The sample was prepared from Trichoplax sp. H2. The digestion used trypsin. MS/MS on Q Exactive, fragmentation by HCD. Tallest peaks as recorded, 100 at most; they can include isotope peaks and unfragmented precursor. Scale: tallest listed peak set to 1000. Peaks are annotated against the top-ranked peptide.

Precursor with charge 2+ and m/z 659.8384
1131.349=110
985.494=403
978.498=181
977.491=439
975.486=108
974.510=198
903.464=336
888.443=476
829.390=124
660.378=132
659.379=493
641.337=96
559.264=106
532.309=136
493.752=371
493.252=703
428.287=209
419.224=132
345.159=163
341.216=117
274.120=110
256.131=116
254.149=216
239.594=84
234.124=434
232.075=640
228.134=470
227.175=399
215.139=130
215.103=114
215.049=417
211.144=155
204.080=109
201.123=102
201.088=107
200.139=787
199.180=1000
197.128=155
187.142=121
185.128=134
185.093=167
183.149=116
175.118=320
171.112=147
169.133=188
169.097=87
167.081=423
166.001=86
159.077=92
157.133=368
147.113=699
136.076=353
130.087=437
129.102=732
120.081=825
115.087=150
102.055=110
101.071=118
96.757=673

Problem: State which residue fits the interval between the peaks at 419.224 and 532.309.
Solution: For a gap of 113.085, the match is leucine or isoleucine (L/I), with residue mass 113.084.

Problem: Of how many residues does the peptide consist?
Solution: 12 residues in total.

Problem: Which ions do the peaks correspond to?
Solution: y1 147.113, y4 419.224, y5 532.309, y9 974.510, b2 232.075, b3 345.159, y1-H2O 129.102, y1-NH3 130.087, y2-H2O 200.139, y2-NH3 201.123, a2 204.080, Imm-E 102.055

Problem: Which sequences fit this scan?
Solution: AC(cam)LAEEILSNAK - confident